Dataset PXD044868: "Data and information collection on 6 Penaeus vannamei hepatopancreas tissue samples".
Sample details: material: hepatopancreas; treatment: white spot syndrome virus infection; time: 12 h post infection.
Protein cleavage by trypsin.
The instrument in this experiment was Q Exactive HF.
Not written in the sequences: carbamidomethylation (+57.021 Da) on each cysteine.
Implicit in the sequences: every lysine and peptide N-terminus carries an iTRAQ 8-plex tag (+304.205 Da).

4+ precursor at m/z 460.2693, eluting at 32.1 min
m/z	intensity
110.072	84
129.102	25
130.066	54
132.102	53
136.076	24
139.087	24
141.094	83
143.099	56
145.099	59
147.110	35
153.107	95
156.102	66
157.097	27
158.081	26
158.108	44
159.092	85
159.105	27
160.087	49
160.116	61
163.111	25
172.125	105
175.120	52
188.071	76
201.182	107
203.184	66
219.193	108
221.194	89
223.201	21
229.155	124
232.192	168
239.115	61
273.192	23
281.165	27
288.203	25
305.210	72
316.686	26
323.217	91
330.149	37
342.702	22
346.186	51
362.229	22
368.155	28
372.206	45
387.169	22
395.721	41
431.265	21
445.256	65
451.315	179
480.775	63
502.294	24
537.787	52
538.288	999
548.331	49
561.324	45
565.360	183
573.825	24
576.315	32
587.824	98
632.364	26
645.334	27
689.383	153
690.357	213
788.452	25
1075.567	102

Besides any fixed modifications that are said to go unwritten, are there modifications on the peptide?
Modifications to report: none.

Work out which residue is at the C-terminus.
The residue is lysine (K).

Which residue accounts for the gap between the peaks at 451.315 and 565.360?
The gap amounts to 114.045; the matching residue is asparagine (N) at residue mass 114.043.

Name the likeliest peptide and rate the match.
DRDVVADVVNK
Conf.: almost certain, 99%

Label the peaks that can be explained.
538.288 [b7++] | 565.360 [y2+] | 451.315 [y1+] | 1075.567 [b7+] | 587.824 [b8++] | 305.210 [tag ion] | 445.256 [b5++] | 480.775 [b6++] | 346.186 [b3++] | 548.331 [y2-NH3+] | 395.721 [b4++]

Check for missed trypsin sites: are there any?
1; cleavage was missed after R2.